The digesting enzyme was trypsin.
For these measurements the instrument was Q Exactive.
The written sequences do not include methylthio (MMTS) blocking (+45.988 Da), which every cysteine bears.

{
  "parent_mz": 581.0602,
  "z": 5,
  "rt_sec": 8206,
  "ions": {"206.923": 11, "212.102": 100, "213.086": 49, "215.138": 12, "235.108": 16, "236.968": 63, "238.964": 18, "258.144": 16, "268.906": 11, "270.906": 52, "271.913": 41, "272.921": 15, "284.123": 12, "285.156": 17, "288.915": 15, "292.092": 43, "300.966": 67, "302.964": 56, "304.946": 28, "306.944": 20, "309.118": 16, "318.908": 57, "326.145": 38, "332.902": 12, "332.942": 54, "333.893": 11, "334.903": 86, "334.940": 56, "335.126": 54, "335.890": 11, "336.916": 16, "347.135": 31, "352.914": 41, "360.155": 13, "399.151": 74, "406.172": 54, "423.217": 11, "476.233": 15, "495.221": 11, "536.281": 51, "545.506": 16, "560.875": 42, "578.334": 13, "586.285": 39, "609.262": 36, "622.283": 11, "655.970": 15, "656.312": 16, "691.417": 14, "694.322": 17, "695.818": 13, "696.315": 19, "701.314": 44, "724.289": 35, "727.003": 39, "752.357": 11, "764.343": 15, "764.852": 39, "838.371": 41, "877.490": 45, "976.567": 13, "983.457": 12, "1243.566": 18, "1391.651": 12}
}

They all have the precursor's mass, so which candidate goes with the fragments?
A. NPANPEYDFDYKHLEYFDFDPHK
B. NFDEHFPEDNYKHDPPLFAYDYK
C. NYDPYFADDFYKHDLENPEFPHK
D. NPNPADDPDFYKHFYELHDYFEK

It is D, NPNPADDPDFYKHFYELHDYFEK. Looking at matched b and y ions, we get 1 for A, 0 for B, 1 for C and 16 for D.

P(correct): 99%
Peak assignments: b(2) (212.10), y(2)-H2O (258.14), internal PAD (284.12), b(3)-NH3 (309.12), b(3) (326.15), internal PDF (360.16), internal PADD (399.15), b(4)-NH3 (406.17), y(3) (423.22), y(7) 2+ (476.23), internal ELHD (495.22), y(4) (586.29), b(6) (609.26), y(9) 2+ (622.28), y(14) 3+ (655.97), y(15) 3+ (694.32), y(10) 2+ (695.82), y(10) 2+ isotope (696.32), y(5) (701.31), b(7) (724.29), y(11) 2+ (764.34), y(6) (838.37), y(14) 2+ (983.46), y(9) (1243.57)